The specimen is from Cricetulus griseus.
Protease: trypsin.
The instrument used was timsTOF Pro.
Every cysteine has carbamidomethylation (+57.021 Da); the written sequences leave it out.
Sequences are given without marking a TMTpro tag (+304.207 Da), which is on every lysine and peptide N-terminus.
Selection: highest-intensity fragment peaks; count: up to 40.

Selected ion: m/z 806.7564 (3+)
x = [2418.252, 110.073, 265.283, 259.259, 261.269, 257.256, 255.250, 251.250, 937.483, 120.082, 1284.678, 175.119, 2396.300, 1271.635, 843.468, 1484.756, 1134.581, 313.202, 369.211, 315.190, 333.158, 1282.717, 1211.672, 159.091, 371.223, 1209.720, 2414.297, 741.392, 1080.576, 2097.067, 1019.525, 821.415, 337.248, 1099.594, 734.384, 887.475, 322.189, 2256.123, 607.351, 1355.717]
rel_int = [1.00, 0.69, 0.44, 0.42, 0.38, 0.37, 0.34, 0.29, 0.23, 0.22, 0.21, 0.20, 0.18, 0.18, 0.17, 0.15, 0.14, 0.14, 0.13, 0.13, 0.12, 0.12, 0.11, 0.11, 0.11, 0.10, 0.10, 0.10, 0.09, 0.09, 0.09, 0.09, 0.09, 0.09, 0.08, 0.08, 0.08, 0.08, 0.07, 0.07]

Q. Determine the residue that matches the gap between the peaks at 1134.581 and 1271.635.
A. The distance between the peaks is 137.054, which fits the residue mass of histidine (H), 137.059.

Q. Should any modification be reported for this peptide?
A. No, nothing to report.

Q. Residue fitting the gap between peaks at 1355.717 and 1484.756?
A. The separation is 129.039, consistent with glutamate (E) at residue mass 129.043.

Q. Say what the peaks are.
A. 175.119 is y1+ +R, 322.189 is y2+ +F, 734.384 is y6+, 821.415 is y7+ +S, 1134.581 is y10+ +AEL, 1271.635 is y11+ +H, 741.392 is y13++ +PI, 937.483 is b5+, 1284.678 is b8+ +PIH, 1355.717 is b9+ +A, 1484.756 is b10+ +E, 2097.067 is b16+, 2418.252 is precursor+, 110.073 is imm H, 120.082 is imm F, 159.091 is imm W

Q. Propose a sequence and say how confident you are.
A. {"WFNGQPIHAELSPVTDFR": "99%"}

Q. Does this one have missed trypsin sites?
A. No missed cleavages.

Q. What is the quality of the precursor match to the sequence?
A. The theoretical m/z is 806.7557, which gives an error of +0.9 ppm.

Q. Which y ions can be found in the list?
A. y1, y2, y6, y7, y10, y11 and y13.